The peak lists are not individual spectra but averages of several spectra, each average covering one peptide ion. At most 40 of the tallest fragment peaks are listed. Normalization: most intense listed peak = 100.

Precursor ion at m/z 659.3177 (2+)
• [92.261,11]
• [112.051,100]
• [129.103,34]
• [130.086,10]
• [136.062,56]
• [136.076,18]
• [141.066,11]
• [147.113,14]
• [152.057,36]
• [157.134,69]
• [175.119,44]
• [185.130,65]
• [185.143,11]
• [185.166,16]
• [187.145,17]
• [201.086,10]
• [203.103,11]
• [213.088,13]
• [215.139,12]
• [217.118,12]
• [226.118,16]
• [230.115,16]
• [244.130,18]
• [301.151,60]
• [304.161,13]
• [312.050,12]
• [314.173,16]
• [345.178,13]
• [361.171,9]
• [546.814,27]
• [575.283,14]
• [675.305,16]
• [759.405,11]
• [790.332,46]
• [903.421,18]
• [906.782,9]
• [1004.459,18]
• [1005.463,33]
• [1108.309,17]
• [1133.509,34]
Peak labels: {"157.134": "a2", "175.119": "y1", "185.130": "b2", "304.161": "y2", "314.173": "b3", "675.305": "y5", "790.332": "y6", "903.421": "y7", "1004.459": "y8", "1133.509": "y9"}
Candidates, best first:
#1 LAETLDNQEER: 99%
PTMs: none; Chemical formula: C53H88N16O23; Calculated monoisotopic mass: 1316.6208 Da; Share of listed intensity explained: 35%; Cleavages seen: 7 of 10; Protein match: Chain length determinant protein (wzzB, P76372); Position in protein: 106-116; Organism: Escherichia coli

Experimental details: The sample was sourced from Escherichia coli. Fragmentation technique: HCD.